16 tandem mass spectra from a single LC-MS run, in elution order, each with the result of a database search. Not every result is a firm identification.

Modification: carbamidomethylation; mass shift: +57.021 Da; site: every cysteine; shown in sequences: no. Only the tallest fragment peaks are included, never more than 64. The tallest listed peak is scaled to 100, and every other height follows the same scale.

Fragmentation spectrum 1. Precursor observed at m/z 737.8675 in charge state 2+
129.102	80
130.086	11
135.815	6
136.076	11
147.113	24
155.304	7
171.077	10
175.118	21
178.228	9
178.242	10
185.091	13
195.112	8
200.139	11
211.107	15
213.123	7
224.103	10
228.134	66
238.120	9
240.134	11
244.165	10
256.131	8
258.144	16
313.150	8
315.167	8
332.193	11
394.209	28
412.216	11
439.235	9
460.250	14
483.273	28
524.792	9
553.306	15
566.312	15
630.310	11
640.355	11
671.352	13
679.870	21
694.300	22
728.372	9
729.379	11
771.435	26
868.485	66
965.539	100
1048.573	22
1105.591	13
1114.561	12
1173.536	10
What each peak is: 147.113: y1, 332.193: y3, 460.250: y4, 771.435: y7, 868.485: y8, 965.539: y9, 483.273: y9²⁺, 228.134: b2, 129.102: y1-H2O, 130.086: y1-NH3, 258.144: y2-NH3, 315.167: y3-NH3, 1048.573: y10-H3PO4, 524.792: y10-H3PO4²⁺, 211.107: b2-NH3, 412.216: b4-H3PO4, 200.139: a2, 195.112: int PP
Match: VQTT[Phospho]PPPTIQGQK, 98%
Precursor mass error: -1.6 ppm; Backbone bonds with an ion: 7 of 12; Protein match: AP2-associated protein kinase 1 (Aak1, Q3UHJ0); Taxon: Mus musculus; Neutral mass: 1473.720 Da

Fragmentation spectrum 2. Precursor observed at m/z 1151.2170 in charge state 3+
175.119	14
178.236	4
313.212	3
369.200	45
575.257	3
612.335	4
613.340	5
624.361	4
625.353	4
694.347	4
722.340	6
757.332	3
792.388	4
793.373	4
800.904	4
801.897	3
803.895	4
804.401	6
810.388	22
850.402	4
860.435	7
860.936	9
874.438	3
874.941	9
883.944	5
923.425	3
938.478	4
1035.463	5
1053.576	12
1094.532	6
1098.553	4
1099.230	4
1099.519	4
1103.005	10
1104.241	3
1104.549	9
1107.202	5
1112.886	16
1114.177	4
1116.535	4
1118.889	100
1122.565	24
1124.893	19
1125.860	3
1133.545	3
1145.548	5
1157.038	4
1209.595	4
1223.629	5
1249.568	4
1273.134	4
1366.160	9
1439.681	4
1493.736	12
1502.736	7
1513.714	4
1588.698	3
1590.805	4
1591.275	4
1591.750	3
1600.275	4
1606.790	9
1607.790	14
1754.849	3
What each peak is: 175.119: y1, 369.200: y3, 810.388: y8, 938.478: y9, 1122.565: y11, 1223.629: y12, 1606.790: y16, 803.895: y16²⁺, 313.212: b2, 722.340: b5, 1035.463: b8, 575.257: b9²⁺, 1513.714: b13, 923.425: b17²⁺, 792.388: y8-H2O, 793.373: y8-NH3, 1104.549: y11-H2O, 624.361: b5-H3PO4, 800.904: b16-H3PO4²⁺, 874.438: b17-H3PO4²⁺, 1116.535: b22-H3PO4²⁺, 1157.038: b22-NH3²⁺, 1145.548: precursor-NH3³⁺, 804.401: y16²⁺ 13C, 1607.790: y16 13C
Match: RRS[Phospho]LEPSENVHGAGGAFPASQTPSKPASADGHR, 85%; else RRSLEPS[Phospho]ENVHGAGGAFPASQTPSKPASADGHR, 5%
The fragments leave the site open.
Precursor mass error: +3.3 ppm; Backbone bonds with an ion: 12 of 32; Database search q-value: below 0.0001; Protein match: Proto-oncogene tyrosine-protein kinase Src (Src, P05480); Taxon: Mus musculus; Neutral mass: 3450.629 Da

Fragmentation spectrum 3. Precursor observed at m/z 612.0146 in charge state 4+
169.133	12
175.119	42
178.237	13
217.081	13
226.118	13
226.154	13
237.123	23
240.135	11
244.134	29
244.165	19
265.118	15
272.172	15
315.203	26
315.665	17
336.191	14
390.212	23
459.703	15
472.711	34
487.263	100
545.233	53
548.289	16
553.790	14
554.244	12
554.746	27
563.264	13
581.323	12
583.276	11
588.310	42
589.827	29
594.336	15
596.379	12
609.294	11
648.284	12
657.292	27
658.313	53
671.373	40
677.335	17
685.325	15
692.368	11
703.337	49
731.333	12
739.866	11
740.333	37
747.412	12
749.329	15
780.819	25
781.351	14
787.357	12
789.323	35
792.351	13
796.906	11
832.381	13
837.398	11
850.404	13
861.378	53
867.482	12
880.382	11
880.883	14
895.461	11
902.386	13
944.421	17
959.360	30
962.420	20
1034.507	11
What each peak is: 175.119: y1, 390.212: y3, 487.263: y4, 244.134: y4²⁺, 588.310: y5, 703.337: y6, 850.404: y7, 545.233: b5, 658.313: b6, 787.357: b7, 902.386: b8, 685.325: y6-H2O, 657.292: b12-H3PO4²⁺, 749.329: b14-H3PO4²⁺, 789.323: b14-H2O²⁺, 880.382: b16-H3PO4²⁺, 217.081: int DT, 880.883: b16-H3PO4²⁺ 13C
Match: ERDSGLEDGRES[Phospho]PSFDTPSQR, 95%
Precursor mass error: +2.1 ppm; Backbone bonds with an ion: 10 of 20; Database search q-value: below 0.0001; Protein match: Sodium-driven chloride bicarbonate exchanger (Slc4a10, Q5DTL9); Taxon: Mus musculus; Neutral mass: 2444.029 Da

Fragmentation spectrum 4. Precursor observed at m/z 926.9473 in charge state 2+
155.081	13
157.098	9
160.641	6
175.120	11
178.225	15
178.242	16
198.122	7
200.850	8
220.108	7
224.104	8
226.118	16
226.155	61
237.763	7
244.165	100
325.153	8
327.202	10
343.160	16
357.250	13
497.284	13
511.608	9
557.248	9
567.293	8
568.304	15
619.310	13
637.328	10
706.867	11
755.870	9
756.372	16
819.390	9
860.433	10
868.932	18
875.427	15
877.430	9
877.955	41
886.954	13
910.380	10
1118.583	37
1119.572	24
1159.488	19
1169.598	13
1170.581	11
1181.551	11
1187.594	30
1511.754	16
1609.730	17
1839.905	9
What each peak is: 244.165: y2, 357.250: y3, 1118.583: y11, 755.870: y14²⁺, 155.081: b2, 343.160: b4, 568.304: b6, 1609.730: b16, 226.155: y2-H2O, 1187.594: y12-H3PO4, 224.104: b3-H2O, 325.153: b4-H2O, 637.328: b7-H3PO4, 1511.754: b16-H3PO4, 756.372: b16-H3PO4²⁺, 877.955: precursor-H3PO4²⁺, 226.118: int PGA, 327.202: int TPK
Match: GPSTPKS[Phospho]PGASNFSTLPK, 90%
Precursor mass error: +1.8 ppm; Backbone bonds with an ion: 6 of 17; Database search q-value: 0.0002; Protein match: Ubiquitin carboxyl-terminal hydrolase 15 (Usp15, Q8R5H1); Taxon: Mus musculus; Neutral mass: 1851.880 Da

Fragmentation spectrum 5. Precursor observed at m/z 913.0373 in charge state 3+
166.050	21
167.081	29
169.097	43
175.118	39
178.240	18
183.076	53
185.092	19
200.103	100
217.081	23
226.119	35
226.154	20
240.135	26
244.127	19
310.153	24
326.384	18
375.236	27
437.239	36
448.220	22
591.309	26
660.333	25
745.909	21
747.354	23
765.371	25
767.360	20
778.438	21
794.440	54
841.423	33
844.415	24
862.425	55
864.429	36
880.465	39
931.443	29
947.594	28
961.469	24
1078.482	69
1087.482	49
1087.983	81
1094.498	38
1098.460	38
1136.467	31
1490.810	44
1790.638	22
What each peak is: 175.118: y1, 375.236: y3, 591.309: y5, 765.371: y7, 862.425: y8, 200.103: b2, 244.127: y4-NH3²⁺, 660.333: y6-H2O, 844.415: y8-H2O, 931.443: y9-H3PO4, 1136.467: y20-H3PO4²⁺, 183.076: b2-NH3, 448.220: b5-NH3, 437.239: int PPEL
Match: AQPAPPELNSES[Phospho]EDYS[Phospho]PSSSETVR, 55%; else AQPAPPELNS[Phospho]ESEDYS[Phospho]PSSSETVR, 30%
The fragments leave the site open.
Protein match: Serine/threonine-protein kinase DCLK1 (Dclk1, Q9JLM8); Taxon: Mus musculus; Neutral mass: 2736.090 Da

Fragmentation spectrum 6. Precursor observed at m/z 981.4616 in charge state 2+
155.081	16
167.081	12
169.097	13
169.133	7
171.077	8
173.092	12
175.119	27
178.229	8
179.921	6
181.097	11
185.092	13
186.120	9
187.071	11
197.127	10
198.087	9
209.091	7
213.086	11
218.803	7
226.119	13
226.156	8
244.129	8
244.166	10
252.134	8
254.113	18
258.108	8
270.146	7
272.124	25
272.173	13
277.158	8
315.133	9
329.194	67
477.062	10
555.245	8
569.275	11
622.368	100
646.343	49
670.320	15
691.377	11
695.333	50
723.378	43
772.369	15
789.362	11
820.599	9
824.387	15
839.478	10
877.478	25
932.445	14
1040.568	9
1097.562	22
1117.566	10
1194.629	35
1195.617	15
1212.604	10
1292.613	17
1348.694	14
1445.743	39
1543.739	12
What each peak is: 175.119: y1, 329.194: y3, 622.368: y6, 789.362: y7, 1292.613: y12, 695.333: y13²⁺, 1543.739: y15, 772.369: y15²⁺, 824.387: b9, 1194.629: y12-H3PO4, 646.343: y13-H3PO4²⁺, 1348.694: y14-H3PO4, 1445.743: y15-H3PO4, 723.378: y15-H3PO4²⁺, 171.077: b2-H2O, 272.124: b3-H2O, 555.245: b6-H2O, 155.081: int PG, 169.133: int PV-CO, 197.127: int PV, 252.134: int PGP, 569.275: int PGPPGY
Match: STTEPGPPGYSVS[Phospho]PPVPGR, 90%
Precursor mass error: +7.9 ppm; Backbone bonds with an ion: 8 of 18; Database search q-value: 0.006; Protein match: Hepatic and glial cell adhesion molecule (Hepacam, Q640R3); Taxon: Mus musculus; Neutral mass: 1960.909 Da

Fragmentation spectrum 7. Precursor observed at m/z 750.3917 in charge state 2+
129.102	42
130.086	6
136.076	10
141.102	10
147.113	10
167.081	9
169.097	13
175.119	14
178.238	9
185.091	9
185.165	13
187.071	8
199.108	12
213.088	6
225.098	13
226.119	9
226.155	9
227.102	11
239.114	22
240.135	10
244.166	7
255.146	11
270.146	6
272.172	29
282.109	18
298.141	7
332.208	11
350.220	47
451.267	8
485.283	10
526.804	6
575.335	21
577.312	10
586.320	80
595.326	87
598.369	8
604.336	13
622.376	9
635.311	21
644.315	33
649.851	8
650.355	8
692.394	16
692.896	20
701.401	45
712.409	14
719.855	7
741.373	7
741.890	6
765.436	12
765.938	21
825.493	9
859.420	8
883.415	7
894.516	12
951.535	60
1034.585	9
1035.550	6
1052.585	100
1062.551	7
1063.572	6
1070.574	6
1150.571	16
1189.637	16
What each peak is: 175.119: y1, 272.172: y2, 485.283: y4, 598.369: y5, 712.409: y6, 825.493: y7, 1150.571: y10, 644.315: y11²⁺, 350.220: b3, 451.267: b4, 255.146: y2-NH3, 894.516: y8-H3PO4, 951.535: y9-H3PO4, 1052.585: y10-H3PO4, 1189.637: y11-H3PO4, 595.326: y11-H3PO4²⁺, 635.311: y11-H2O²⁺, 332.208: b3-H2O, 577.312: b6-H3PO4, 185.165: a2, 701.401: precursor-H3PO4²⁺, 239.114: int HT
Match: LVHTGS[Phospho]LNINVPR, 99%
Precursor mass error: +2.1 ppm; Backbone bonds with an ion: 9 of 12; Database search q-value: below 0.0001; Protein match: 3',5'-cyclic-AMP phosphodiesterase 4A (Pde4a, O89084); Taxon: Mus musculus; Neutral mass: 1498.769 Da

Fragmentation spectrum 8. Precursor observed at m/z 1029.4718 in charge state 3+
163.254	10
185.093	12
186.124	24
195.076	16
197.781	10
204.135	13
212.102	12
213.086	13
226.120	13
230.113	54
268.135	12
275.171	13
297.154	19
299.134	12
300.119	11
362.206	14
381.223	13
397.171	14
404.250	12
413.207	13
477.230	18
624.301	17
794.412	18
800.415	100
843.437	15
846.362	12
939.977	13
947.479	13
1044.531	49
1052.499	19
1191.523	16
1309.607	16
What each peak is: 404.250: y4, 800.415: y8, 947.479: y9, 1044.531: y10, 843.437: y16²⁺, 230.113: b2, 212.102: b2-H2O, 213.086: b2-NH3, 299.134: b3-H2O, 300.119: b3-NH3, 185.093: int PS, 397.171: int PPSD
Match: TQSESETQESLT[Phospho]PSEVTKPFPPSDASVK, 30%; else TQSES[Phospho]ETQESLTPSEVTKPFPPSDASVK, 10%; else TQSESETQES[Phospho]LTPSEVTKPFPPSDASVK, 10%; else TQS[Phospho]ESETQESLTPSEVTKPFPPSDASVK, 5%
The fragments leave the site open.
Neutral mass: 3085.394 Da

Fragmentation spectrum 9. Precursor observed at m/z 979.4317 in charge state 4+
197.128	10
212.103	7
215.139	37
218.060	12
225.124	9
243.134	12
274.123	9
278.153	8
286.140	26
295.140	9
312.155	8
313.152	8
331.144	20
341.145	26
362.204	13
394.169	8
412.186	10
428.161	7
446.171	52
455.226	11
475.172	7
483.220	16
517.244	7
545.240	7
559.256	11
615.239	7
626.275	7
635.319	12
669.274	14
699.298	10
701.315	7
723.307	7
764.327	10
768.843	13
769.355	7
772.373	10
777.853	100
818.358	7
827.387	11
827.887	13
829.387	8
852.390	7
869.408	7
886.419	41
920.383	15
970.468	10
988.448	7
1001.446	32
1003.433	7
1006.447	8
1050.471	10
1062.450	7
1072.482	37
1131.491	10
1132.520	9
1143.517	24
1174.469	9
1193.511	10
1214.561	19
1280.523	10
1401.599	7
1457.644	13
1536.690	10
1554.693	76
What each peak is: 362.204: y3, 635.319: y5, 772.373: y6, 886.419: y8, 1001.446: y9, 1072.482: y10, 1143.517: y11, 1214.561: y12, 1457.644: y15, 1554.693: y16, 777.853: y16²⁺, 827.387: y17²⁺, 243.134: b2, 1536.690: y16-H2O, 768.843: y16-H2O²⁺, 225.124: b2-H2O, 312.155: b3-H2O, 699.298: b7-H2O, 869.408: b9-H2O, 1006.447: b10-H2O, 215.139: a2, 197.128: int VP, 212.103: int PGG, 218.060: int CG, 274.123: int LC, 286.140: int DVA, 331.144: int LCG, 341.145: int PGGE, 412.186: int PGGEA, 446.171: int CGLD, 475.172: int VAHS[Phospho], 483.220: int PGGEAA, 827.887: y17²⁺ 13C
Match: ELSSGQDVAHS[Phospho]PQESALCGLDVPGGEAAADGGHCLSQK, 40%; else ELS[Phospho]SGQDVAHSPQESALCGLDVPGGEAAADGGHCLSQK, 25%; else ELSSGQDVAHSPQES[Phospho]ALCGLDVPGGEAAADGGHCLSQK, 15%; else ELSS[Phospho]GQDVAHSPQESALCGLDVPGGEAAADGGHCLSQK, 10%
The fragments leave the site open.
Protein match: RNA N(6)-adenosine-methyltransferase METTL16 (Mettl16, Q9CQG2); Taxon: Mus musculus; Neutral mass: 3913.698 Da

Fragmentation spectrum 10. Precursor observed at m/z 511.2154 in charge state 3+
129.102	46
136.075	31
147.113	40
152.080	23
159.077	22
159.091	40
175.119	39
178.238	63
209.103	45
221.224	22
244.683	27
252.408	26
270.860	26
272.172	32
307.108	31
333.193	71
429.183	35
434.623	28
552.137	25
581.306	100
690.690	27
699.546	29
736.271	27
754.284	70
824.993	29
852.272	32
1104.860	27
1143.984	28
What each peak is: 147.113: y1, 333.193: y2, 581.306: y4, 209.103: b2, 852.272: b7, 129.102: y1-H2O, 754.284: b7-H3PO4, 159.091: imm. W
Match: AHTMT[Phospho]DDVTFWK, 50%; else AHT[Phospho]MTDDVTFWK, 40%
The fragments leave the site open.
Neutral mass: 1530.624 Da

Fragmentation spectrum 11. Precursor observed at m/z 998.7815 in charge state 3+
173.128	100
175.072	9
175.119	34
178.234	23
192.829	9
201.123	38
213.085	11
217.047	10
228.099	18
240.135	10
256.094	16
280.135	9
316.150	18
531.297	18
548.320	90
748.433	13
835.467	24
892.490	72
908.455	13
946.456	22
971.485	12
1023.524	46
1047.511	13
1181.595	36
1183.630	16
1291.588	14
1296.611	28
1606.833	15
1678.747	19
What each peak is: 175.119: y1, 548.320: y4, 748.433: y6, 835.467: y7, 892.490: y8, 1023.524: y9, 1181.595: y11, 1296.611: y12, 201.123: b2, 316.150: b3, 531.297: y4-NH3, 173.128: a2, 175.072: int SS
Match: SLDSAETYSQHAQS[Phospho]LDGTMGSSIPLYR, 30%; else SLDSAETYS[Phospho]QHAQSLDGTMGSSIPLYR, 25%; else SLDSAET[Phospho]YSQHAQSLDGTMGSSIPLYR, 15%; else SLDS[Phospho]AETYSQHAQSLDGTMGSSIPLYR, 10%
The fragments leave the site open.
Protein match: Sorbin and SH3 domain-containing protein 2 (Sorbs2, Q3UTJ2); Taxon: Mus musculus; Neutral mass: 2993.323 Da

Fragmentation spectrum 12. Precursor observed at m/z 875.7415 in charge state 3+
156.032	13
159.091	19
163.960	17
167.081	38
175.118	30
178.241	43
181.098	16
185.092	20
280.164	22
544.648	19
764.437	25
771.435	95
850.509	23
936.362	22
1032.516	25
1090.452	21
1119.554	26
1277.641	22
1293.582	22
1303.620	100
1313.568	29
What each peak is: 175.118: y1, 181.098: y3²⁺, 771.435: y7, 1032.516: y9, 1119.554: y10, 1303.620: y12, 936.362: b9, 185.092: a2
Match: DPSMS[Phospho]PLGAATLTPSSTCPSLIEGR, 60%; else DPS[Phospho]MSPLGAATLTPSSTCPSLIEGR, 15%; else DPSMSPLGAATLT[Phospho]PSSTCPSLIEGR, 10%
The fragments leave the site open.
Protein match: Kinesin-like protein KIF1A (Kif1a, P33173); Taxon: Mus musculus; Neutral mass: 2624.203 Da

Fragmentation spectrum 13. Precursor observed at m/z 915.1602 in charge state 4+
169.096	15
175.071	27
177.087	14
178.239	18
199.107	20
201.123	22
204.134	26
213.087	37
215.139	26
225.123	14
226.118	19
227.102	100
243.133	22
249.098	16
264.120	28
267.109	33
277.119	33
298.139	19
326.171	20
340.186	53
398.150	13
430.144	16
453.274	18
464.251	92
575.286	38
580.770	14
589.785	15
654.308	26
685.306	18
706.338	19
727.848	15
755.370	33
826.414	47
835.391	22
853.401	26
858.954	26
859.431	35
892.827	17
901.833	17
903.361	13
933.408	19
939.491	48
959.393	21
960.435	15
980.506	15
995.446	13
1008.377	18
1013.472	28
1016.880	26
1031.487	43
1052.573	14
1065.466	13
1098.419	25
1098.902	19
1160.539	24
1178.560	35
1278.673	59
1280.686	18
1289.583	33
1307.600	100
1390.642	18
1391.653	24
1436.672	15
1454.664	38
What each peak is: 204.134: y2, 464.251: y4, 755.370: y6, 826.414: y7, 939.491: y8, 1052.573: y9, 1278.673: y11, 267.109: b2, 398.150: b3, 1016.880: b17²⁺, 1098.419: b18²⁺, 1065.466: b27³⁺, 575.286: y5-NH3, 249.098: b2-H2O, 901.833: b15-H2O²⁺, 1008.377: b17-NH3²⁺, 298.139: int APE, 340.186: int PEI, 453.274: int PEII
Match: EHMM[Oxidation]DGVTTRTFCGT[Phospho]PDYIAPEIIAYQPYGK, 25%; else EHMM[Oxidation]DGVTTRTFCGTPDY[Phospho]IAPEIIAYQPYGK, 20%; else EHMM[Oxidation]DGVT[Phospho]TRTFCGTPDYIAPEIIAYQPYGK, 20%; else EHMM[Oxidation]DGVTT[Phospho]RTFCGTPDYIAPEIIAYQPYGK, 10%
The fragments leave the site open.
Neutral mass: 3656.612 Da
Probably co-isolated: ELTEEKETAFEFLSSA/2 at m/z 915.94, with 177.087: y2, 243.133: b2, 264.120: y3, 1031.487: b9, 1178.560: b10, 1307.600: b11, 1454.664: b12

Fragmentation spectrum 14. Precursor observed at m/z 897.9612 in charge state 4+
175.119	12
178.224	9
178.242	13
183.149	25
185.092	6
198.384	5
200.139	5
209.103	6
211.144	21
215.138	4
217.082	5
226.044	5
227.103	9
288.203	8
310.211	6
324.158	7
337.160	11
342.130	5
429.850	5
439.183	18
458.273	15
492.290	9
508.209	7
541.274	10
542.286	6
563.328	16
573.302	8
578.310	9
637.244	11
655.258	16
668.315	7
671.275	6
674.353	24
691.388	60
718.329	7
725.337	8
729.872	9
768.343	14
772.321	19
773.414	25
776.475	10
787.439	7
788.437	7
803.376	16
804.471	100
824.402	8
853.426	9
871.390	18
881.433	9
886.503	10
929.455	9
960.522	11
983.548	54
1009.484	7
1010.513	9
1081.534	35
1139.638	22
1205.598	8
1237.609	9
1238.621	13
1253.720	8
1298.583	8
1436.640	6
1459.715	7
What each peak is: 175.119: y1, 288.203: y2, 671.275: y5, 772.321: y6, 871.390: y7, 1081.534: y9, 1237.609: y11, 492.290: b4, 563.328: b5, 691.388: b6, 804.471: b7, 729.872: b13²⁺, 458.273: y4-H3PO4, 573.302: y5-H3PO4, 773.414: y7-H3PO4, 886.503: y8-H3PO4, 983.548: y9-H3PO4, 1139.638: y11-H3PO4, 960.522: y18-H3PO4²⁺, 674.353: b6-NH3, 787.439: b7-NH3, 776.475: a7, 183.149: int IP-CO, 209.103: int HA, 211.144: int IP, 215.138: int IT, 217.082: int SE, 227.103: int PE, 310.211: int VPI, 337.160: int QHA, 342.130: int PED, 439.183: int PPED, 655.258: int PPEDSE, 1238.621: y11 13C
Match: LIQHAQIPPEDSEIITNMAHLGVPIVTDS[Phospho]TLR, 50%; else LIQHAQIPPEDSEIITNMAHLGVPIVTDST[Phospho]LR, 40%
The fragments leave the site open.
Protein match: Syntaxin-binding protein 1 (Stxbp1, O08599); Taxon: Mus musculus; Neutral mass: 3587.816 Da

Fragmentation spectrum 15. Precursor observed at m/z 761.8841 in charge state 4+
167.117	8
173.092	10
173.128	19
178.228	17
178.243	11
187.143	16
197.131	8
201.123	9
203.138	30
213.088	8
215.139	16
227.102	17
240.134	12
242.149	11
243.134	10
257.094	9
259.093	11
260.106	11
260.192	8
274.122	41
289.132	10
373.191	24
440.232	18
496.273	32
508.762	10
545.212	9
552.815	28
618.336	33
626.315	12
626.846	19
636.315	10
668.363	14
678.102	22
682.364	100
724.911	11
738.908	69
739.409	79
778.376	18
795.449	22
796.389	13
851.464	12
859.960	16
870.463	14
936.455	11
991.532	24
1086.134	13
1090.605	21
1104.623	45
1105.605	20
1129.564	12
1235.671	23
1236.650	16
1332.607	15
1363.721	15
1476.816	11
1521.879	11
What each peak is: 203.138: y2, 508.762: y9²⁺, 274.122: b2, 991.532: b8, 496.273: b8²⁺, 1104.623: b9, 552.815: b9²⁺, 1235.671: b10, 618.336: b10²⁺, 1363.721: b11, 682.364: b11²⁺, 1476.816: b12, 738.908: b12²⁺, 795.449: b13²⁺, 859.960: b14²⁺, 851.464: b14-NH3²⁺, 187.143: int TI-CO, 215.139: int TI, 227.102: int PE, 242.149: int QL, 243.134: int EL, 259.093: int EE, 260.106: int MQ, 289.132: int CK, 373.191: int IMQ, 739.409: b12²⁺ 13C
Match: ICKPLHELIMQLLEET[Phospho]PEEKQTTIA, 85%
Precursor mass error: +2.0 ppm; Backbone bonds with an ion: 10 of 24; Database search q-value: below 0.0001; Protein match: Platelet-activating factor acetylhydrolase IB subunit alpha2 (Pafah1b2, Q61206); Taxon: Mus musculus; Neutral mass: 3043.507 Da

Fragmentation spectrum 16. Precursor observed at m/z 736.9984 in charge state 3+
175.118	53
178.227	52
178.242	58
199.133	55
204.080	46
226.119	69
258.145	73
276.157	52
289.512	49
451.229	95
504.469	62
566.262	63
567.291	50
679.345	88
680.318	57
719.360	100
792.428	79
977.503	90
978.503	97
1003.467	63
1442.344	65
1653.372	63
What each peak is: 175.118: y1, 451.229: y3, 226.119: y3²⁺, 566.262: y4, 679.345: y5, 792.428: y6, 977.503: y8, 1003.467: b9-H3PO4, 978.503: y8 13C
Match: SNIS[Phospho]PNFNFMGQLLDFER, 60%; else S[Phospho]NISPNFNFMGQLLDFER, 30%
The fragments leave the site open.
Neutral mass: 2207.973 Da

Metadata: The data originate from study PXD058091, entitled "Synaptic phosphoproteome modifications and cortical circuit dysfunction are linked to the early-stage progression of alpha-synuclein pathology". The sample derives from Mus musculus. The sample: strain: C57; material: sensorimotor cortex homogenate; treatment: alpha-synuclein preformed fibrils; time: 3 months post-injection; extract: phosphopeptide enrichment (PolyMAC). The proteins were cleaved with trypsin. Acquired on Orbitrap Fusion Lumos with HCD.